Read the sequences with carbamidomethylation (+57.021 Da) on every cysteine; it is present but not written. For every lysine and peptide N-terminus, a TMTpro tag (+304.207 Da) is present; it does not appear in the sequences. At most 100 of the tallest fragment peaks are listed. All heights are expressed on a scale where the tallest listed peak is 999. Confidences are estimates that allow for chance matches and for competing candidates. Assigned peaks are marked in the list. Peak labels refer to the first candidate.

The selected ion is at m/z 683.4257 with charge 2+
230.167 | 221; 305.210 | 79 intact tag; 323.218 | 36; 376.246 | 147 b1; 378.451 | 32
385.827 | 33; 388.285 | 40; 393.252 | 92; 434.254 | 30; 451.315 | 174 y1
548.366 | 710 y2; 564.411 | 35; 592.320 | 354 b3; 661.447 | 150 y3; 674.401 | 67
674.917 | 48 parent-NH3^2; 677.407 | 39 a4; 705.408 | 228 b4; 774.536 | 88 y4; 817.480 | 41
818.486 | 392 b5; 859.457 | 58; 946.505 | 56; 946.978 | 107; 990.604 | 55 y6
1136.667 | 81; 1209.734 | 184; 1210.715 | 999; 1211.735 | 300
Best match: ATDILPK
Match probability: 99%
Mods: only the fixed ones
Calculated monoisotopic mass: 1364.8524 Da
Error: -11.4 ppm

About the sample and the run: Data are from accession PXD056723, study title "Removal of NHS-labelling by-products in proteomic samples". Species in the dataset: Homo sapiens and Bos taurus. Digestion protease: trypsin. The instrument was Orbitrap Ascend, and the fragmentation method was HCD.